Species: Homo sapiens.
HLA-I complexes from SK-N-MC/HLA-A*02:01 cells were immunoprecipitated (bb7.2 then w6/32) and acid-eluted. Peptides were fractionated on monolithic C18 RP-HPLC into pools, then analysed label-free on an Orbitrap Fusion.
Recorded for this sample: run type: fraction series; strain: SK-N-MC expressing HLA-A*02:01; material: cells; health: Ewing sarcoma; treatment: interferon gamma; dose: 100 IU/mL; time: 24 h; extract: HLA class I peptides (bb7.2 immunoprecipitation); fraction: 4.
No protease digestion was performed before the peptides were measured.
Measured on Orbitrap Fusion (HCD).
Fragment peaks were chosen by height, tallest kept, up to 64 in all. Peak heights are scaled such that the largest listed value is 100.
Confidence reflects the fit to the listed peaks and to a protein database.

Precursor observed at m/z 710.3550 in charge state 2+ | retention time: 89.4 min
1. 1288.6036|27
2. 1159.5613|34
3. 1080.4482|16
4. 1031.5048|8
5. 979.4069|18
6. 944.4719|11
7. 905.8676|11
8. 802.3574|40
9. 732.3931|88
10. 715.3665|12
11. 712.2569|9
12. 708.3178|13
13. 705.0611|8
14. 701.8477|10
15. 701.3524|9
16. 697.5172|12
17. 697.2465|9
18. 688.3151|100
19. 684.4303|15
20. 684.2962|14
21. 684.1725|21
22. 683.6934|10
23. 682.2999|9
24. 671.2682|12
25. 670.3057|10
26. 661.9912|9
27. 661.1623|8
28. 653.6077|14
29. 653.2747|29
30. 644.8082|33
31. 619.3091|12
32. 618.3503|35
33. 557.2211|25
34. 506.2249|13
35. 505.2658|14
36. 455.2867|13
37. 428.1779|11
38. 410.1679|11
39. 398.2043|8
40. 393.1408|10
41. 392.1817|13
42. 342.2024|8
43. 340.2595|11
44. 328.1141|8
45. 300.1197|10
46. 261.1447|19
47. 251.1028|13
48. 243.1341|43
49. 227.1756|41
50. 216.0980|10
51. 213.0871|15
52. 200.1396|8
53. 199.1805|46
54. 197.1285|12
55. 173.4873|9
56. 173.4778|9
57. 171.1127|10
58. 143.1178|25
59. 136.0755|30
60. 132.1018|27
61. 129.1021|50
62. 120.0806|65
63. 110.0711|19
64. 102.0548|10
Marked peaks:
132.10  y1 +L
261.14  y2 +E
688.32  y6
802.36  y7 +N
1080.45  y9 +DY
227.18  b2 +LL
340.26  b3 +I
455.29  b4 +D
618.35  b5 +Y
732.39  b6 +N
944.47  b8 +PD
1031.50  b9 +S
1159.56  b10 +Q
1288.60  b11 +E
243.13  y2-H2O
670.31  y6-H2O
715.37  b6-NH3
199.18  a2
701.35  precursor-H2O²⁺
701.85  precursor-NH3²⁺
213.09  int. PD
216.10  int. SQ
300.12  int. PDS
342.20  int. LID
392.18  int. IDY
393.14  int. DYN
428.18  int. PDSQ
505.27  int. LIDY
506.22  int. IDYN
557.22  int. PDSQE
102.05  immonium E
136.08  immonium Y
Top hit: LLIDYNPDSQEL
How sure: 0.99
Mods: none
Formula: C63H98N14O23
Mass error: +1.8 ppm
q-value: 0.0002
Protein: Suppressor of SWI4 1 homolog (PPAN, Q9NQ55)
Residues: 181-192
Residues whose order the peaks leave open: P7-D8